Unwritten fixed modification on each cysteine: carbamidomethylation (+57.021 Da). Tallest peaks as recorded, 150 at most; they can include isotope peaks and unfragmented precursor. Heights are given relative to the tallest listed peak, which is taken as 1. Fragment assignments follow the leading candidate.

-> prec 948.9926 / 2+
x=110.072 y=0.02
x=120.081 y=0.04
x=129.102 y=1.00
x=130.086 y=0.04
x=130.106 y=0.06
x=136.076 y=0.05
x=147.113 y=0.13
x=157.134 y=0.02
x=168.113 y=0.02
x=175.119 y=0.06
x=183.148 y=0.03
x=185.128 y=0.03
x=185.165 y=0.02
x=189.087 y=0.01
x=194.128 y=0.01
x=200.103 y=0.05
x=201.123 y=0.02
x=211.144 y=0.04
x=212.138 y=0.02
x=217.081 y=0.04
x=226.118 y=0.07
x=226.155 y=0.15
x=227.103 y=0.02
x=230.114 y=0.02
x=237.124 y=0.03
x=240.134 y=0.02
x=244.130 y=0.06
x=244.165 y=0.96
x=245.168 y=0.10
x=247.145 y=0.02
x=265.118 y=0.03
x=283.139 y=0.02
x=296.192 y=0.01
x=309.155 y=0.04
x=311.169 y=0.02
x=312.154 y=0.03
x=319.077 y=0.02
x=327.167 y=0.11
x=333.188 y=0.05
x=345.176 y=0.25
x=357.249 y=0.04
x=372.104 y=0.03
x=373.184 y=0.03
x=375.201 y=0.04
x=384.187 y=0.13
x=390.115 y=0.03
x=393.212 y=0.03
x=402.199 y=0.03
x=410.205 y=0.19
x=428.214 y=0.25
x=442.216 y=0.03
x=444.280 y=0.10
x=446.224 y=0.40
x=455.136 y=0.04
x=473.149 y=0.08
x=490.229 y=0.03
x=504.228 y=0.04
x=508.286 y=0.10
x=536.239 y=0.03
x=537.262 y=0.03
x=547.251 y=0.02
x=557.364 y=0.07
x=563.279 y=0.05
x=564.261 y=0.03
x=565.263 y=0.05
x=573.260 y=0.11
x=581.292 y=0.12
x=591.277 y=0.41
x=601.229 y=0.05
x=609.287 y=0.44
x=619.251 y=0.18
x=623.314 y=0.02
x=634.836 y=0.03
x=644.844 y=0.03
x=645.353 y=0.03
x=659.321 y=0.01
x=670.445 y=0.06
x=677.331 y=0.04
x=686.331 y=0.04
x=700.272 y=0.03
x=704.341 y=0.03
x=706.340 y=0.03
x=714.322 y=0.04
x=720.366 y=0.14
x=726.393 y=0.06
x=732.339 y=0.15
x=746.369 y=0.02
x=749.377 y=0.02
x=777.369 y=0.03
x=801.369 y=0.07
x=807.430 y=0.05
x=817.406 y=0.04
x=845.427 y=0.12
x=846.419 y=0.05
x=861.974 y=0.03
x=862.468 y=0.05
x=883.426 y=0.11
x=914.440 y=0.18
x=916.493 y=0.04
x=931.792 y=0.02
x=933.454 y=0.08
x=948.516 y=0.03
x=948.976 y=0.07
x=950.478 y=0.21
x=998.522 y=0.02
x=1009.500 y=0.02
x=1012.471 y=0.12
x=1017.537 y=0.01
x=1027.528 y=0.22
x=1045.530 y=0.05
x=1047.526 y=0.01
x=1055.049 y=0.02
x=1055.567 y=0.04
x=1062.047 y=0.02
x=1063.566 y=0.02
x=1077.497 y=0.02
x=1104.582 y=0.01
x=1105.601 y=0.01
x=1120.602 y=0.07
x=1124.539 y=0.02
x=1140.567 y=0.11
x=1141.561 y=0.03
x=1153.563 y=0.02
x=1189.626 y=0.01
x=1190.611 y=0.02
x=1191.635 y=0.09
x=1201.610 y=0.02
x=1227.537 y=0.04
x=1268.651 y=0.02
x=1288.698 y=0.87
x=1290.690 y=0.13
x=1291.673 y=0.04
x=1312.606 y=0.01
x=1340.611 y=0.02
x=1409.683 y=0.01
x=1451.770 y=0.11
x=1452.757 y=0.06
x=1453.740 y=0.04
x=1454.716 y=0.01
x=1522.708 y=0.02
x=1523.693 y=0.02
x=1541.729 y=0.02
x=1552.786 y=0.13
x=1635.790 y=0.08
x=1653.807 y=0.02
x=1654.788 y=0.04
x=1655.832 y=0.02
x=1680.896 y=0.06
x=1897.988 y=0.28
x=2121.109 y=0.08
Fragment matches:
147.113 y(1) +K
244.165 y(2) +P
357.249 y(3) +I
444.280 y(4) +S
557.364 y(5) +I
670.445 y(6) +I
1120.602 y(10)
1191.635 y(11) +A
1288.698 y(12) +P
644.844 y(12)^2
1451.770 y(13) +Y
726.393 y(13)^2
1552.786 y(14) +T
1680.896 y(15) +K
217.081 b(2) +TD
345.176 b(3) +K
446.224 b(4) +T
609.287 b(5) +Y
706.340 b(6) +P
777.369 b(7) +A
1227.537 b(11)
1340.611 b(12) +I
1653.807 b(15) +ISI
129.102 y(1)-18
130.086 y(1)-17
226.155 y(2)-18
327.167 b(3)-18
428.214 b(4)-18
591.277 b(5)-18
1522.708 b(14)-18
1635.790 b(15)-18
189.087 a(2)
581.292 a(5)
749.377 a(7)
183.148 internal IP-28
201.123 internal IS
211.144 internal IP
226.118 internal PAG
237.124 internal TY-28
244.130 internal DK
265.118 internal TY
373.184 internal PAGF
375.201 internal KTY-18
393.212 internal KTY
504.228 internal PAGFM
619.251 internal PAGFMD
120.081 Imm-F
136.076 Imm-Y
130.106 y(1)-18 M+1
245.168 y(2) M+1
Peptide: TDKTYPAGFMDIISIPK, confident
Formula: C87H137N19O26S
Precursor mass error: +0.2 ppm
Bonds covered: 12 of 16
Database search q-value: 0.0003
Organism: Brachypodium distachyon
Precursor neutral mass: 1895.971 Da

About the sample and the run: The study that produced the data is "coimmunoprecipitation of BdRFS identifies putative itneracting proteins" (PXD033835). In terms of species, the sample is from Brachypodium distachyon. Sample details: material: leaf; health: healthy; extract: co-immunoprecipitation eluate, in-gel trypsin digest. Proteolysis: trypsin. What were the spectra measured on? Q Exactive HF. Where isotope peaks gave a fragment's charge, it was converted to its singly charged m/z.